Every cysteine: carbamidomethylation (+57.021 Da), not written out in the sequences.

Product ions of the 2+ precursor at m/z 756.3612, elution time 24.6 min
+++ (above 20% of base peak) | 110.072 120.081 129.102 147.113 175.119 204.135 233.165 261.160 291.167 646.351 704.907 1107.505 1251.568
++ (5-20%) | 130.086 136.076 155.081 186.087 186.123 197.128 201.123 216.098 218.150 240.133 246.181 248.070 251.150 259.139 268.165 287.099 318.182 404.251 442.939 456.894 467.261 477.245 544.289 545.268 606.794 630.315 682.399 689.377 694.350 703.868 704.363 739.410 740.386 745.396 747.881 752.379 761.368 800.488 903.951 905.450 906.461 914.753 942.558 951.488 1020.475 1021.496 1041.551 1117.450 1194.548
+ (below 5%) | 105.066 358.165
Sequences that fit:
1. FLGSSDCVNQISGK	confident, 99%
PTMs: only the fixed ones
Molecular formula: C63H102N18O23S
Theoretical neutral mass: 1510.7086 Da
Explained intensity: 57%
Cleavages seen: 10 of 13
Source protein: Oxysterol-binding protein-related protein 8 (OSBPL8, Q9BZF1)
Observed mass: 1510.708 Da
Order taken from the database: F1-L2, C7-V8, N9-Q10
Marked peaks: 120.081 (immonium F), 129.102 (y1-H2O), 130.086 (y1-NH3), 147.113 (y1), 186.123 (y2-H2O), 201.123 (int IS), 204.135 (y2), 233.165 (a2), 261.160 (b2), 291.167 (y3), 318.182 (b3), 404.251 (y4), 646.351 (y6), 905.450 (y8), 906.461 (y8 M+1), 1020.475 (y9), 1107.505 (y10), 1194.548 (y11), 1251.568 (y12)

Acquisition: The origin of the sample is Homo sapiens. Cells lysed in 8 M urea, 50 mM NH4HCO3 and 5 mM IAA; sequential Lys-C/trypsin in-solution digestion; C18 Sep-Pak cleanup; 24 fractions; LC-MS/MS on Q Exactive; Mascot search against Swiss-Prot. Recorded for this sample: run type: fraction series; strain: Hep3B; material: cells; health: hepatocellular carcinoma; method: Q Exactive, data-dependent LC-MS/MS; fraction: fraction 8. Ions fragmented via HCD.